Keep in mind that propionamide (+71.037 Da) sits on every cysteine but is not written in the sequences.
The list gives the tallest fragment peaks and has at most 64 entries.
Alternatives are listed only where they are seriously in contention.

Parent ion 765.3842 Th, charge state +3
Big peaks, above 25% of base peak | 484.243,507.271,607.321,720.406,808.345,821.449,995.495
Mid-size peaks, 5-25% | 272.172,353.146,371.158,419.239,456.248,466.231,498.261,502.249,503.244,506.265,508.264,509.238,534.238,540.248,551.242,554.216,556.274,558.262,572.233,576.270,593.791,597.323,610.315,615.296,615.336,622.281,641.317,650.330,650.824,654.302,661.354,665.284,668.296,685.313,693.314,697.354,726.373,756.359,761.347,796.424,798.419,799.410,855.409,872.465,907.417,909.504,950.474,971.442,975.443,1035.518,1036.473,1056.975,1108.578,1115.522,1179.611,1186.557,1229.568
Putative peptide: EATSILEENQALCTITSFPR (99%)
Molecular formula: C98H160N26O35S; Monoisotopic mass: 2293.1260 Da; Mass error: +2.1 ppm; Share of listed intensity explained: 47%; Bond coverage: 11 of 19; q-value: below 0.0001; Source protein: Glutamate--cysteine ligase catalytic subunit (GCLC, P48506); Order not shown by the fragments: E1-I5, E7-Q10, P19-R20
Peak labels:
* 272.172 = y2
* 371.158 = b4-H2O
* 419.239 = y3
* 484.243 = b5-H2O
* 498.261 = y8^2
* 502.249 = b5
* 506.265 = y4
* 597.323 = b6-H2O
* 607.321 = y5
* 615.336 = b6
* 720.406 = y6
* 726.373 = b7-H2O
* 821.449 = y7
* 855.409 = b8-H2O
* 995.495 = y8
* 1108.578 = y9
* 1115.522 = b10
* 1179.611 = y10
* 1186.557 = b11

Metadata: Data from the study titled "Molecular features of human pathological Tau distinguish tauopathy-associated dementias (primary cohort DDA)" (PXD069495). The sample material stems from Homo sapiens. Recorded for this sample: material: cerebral cortex; clinical group: chronic traumatic encephalopathy; extract: sarkosyl-insoluble fraction. Proteins were proteolysed with trypsin. The experiment used timsTOF Pro as its mass spectrometer.